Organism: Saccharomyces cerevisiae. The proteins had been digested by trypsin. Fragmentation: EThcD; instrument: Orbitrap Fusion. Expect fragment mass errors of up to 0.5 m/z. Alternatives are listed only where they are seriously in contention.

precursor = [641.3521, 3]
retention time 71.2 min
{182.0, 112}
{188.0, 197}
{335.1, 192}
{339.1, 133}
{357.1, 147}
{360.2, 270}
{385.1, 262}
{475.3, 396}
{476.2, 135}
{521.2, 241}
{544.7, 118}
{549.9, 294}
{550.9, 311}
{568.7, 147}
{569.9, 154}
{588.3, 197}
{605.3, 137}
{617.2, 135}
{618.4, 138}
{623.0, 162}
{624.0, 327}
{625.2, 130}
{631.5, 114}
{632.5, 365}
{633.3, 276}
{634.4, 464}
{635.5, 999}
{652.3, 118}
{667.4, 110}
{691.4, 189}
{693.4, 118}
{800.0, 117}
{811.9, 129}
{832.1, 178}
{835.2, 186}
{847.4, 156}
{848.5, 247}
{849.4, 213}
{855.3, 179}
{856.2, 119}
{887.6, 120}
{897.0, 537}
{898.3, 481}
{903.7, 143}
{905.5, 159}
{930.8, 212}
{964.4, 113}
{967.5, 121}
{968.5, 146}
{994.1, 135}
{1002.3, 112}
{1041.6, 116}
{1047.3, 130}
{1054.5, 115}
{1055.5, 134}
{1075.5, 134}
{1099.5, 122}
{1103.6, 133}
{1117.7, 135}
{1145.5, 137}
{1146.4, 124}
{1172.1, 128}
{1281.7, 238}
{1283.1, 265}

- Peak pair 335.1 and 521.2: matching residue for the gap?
  Spacing 186.1 -> tryptophan (W), residue mass 186.1.

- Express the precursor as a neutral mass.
  From (m/z − 1.00728) × 3 we get 1921.034 Da.

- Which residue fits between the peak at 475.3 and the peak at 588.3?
  The observed gap, 113.0, agrees with the residue mass of leucine or isoleucine (L/I), 113.1.

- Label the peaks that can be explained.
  [(188.0, "z2 +GK"), (335.1, "z3 +F"), (521.2, "z4 +W"), (634.4, "z5 +I"), (1075.5, "z9"), (693.4, "b12^2+"), (360.2, "c3 +KIT"), (475.3, "c4 +D"), (588.3, "c5 +L"), (848.5, "c7 +FL"), (897.0, "c15^2+"), (635.5, "precursor-H2O^3+")]

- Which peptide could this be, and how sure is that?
  KITDLFLDTPQIWFGK
Estimated confidence: 0.90

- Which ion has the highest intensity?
  It is precursor-H2O^3+ at m/z 635.5: the whole peptide after loss of water.

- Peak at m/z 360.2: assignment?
  The signal at m/z 360.2 corresponds to c3, namely the first 3 residues (KIT), charge 1+.

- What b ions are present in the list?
  b12.